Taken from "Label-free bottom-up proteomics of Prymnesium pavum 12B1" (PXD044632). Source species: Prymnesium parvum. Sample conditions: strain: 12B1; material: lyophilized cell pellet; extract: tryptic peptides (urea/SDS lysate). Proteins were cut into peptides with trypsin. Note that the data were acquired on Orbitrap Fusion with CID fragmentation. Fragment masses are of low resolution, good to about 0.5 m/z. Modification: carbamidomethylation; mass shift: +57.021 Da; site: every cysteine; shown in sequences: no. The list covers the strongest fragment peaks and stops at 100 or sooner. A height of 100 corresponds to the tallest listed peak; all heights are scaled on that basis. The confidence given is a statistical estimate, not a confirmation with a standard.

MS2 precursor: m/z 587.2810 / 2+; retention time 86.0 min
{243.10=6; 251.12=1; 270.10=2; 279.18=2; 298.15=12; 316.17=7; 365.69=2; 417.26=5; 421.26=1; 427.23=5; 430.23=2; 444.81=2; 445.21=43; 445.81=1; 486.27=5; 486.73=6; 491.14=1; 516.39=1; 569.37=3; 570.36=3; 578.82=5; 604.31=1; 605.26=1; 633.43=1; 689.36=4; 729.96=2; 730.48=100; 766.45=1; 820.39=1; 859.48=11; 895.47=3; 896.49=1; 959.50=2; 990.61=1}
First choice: MFESDLLYR
Estimated probability: 90%
Error: -5.2 ppm
Backbone bonds with an ion: 1 of 8
From protein: glutathione dehydrogenase (ascorbate) (AB1Y20_014569, A0AB34IDT4)
Organism: Prymnesium parvum
Precursor neutral mass: 1172.547 Da
What each peak is:
y7	895.47
y7+i	896.49